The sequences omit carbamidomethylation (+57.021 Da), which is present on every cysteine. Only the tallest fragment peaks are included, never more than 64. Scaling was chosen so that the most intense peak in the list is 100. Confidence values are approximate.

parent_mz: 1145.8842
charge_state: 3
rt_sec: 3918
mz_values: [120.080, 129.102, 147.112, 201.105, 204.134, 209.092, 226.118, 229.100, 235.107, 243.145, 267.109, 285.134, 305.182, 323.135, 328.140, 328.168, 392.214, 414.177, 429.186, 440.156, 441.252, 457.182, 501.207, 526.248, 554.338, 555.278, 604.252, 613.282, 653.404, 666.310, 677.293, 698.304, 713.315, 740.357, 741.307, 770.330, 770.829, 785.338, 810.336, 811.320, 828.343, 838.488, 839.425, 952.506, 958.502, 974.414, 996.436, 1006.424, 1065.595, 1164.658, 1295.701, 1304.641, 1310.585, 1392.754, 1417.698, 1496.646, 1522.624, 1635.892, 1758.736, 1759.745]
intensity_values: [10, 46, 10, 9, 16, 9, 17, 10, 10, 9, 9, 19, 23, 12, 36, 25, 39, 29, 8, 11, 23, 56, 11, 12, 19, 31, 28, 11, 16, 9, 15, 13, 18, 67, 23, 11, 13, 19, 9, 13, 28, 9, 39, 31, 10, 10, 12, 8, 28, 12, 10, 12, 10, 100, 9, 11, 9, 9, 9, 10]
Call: (carb)-FHEFHSPALEDADFDNKPMVLLVGQYSTGK
Est. probability: 0.99
Modified residues: carbamylation on the N-terminus; Calculated monoisotopic mass: 3434.6241 Da; Explained intensity: 81%; Measured neutral mass: 3434.631 Da; Order not fixed by the main ion series: F1-H2, P7-A8, L9-D11, A12-D13, F14-K17, G24-Q25
Fragment matches:
  1392.754 y13
  740.357 y7
  457.182 b3
  129.102 y1-H2O
  839.425 y8
  392.214 y4
  328.140 b2
  555.278 y5
  952.506 y9
  414.177 int. HEF
  604.252 b4
  1065.595 y10
  828.343 b6
  328.168 int. PMV
  305.182 y3
  441.252 int. PMVL
  741.307 b5
  285.134 int. FH
  554.338 int. PMVLL
  713.315 a5
  653.404 int. PMVLLV
  204.134 y2
  677.293 b11(2+)
  770.829 b13(2+) 13C
  996.436 b8
  526.248 int. PALED
  1164.658 y11
  1304.641 y24(2+)
  770.330 b13(2+)
  501.207 int. EFHS
  229.100 int. PM
  147.112 y1
  120.080 immonium F
  1295.701 y12
  810.336 b6-H2O
  201.105 int. PM-CO
  267.109 int. HE
  666.310 y6-NH3
  243.145 int. NK
  429.186 a3

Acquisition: Sample source (organism): Homo sapiens. For digestion, trypsin was used. Fragmentation technique: HCD.